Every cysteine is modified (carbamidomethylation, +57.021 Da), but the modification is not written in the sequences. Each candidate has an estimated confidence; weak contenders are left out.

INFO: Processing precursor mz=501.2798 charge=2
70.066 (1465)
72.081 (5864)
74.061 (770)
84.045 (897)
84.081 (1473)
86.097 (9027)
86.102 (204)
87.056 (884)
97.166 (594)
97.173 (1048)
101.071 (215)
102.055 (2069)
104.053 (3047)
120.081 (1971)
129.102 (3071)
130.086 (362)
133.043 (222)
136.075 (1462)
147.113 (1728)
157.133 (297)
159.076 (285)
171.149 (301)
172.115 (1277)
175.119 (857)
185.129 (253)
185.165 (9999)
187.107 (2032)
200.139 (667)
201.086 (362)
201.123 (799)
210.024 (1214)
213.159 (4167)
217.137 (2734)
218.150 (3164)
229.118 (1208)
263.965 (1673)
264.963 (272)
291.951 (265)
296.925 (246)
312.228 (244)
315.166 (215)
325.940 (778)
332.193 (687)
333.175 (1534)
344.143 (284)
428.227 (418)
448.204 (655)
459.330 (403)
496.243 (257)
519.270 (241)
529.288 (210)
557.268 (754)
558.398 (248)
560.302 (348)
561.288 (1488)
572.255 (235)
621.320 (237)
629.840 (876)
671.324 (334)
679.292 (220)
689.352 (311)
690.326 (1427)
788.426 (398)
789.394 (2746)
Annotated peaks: 147.113 [y1]; 218.150 [y2]; 333.175 [y3]; 448.204 [y4]; 561.288 [y5]; 690.326 [y6]; 789.394 [y7]; 213.159 [b2]; 312.228 [b3]; 129.102 [y1-H2O]; 130.086 [y1-NH3]; 200.139 [y2-H2O]; 201.123 [y2-NH3]; 315.166 [y3-H2O]; 185.165 [a2]; 229.118 [int(VQ(deam))]; 344.143 [int(IDN(deam))]; 72.081 [Imm-V]; 84.081 [Imm-K-NH3]; 86.097 [Imm-L/I]
Assignment: LVVQ(deam)IDN(deam)AK (confidence 99%)
Chemical formula: C44H76N10O16
Monoisotopic mass: 1000.5441 Da
Mass error: +1.0 ppm
Matched intensity: 60%
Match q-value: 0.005
Observed mass: 1000.545 Da
Residues whose order the peaks leave open: L1-V2

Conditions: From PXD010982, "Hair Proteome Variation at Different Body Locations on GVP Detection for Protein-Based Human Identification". The sample under study is from Homo sapiens. Recorded for this sample: material: hair. Protease used: trypsin. The instrument was Q Exactive, and the fragmentation method was HCD.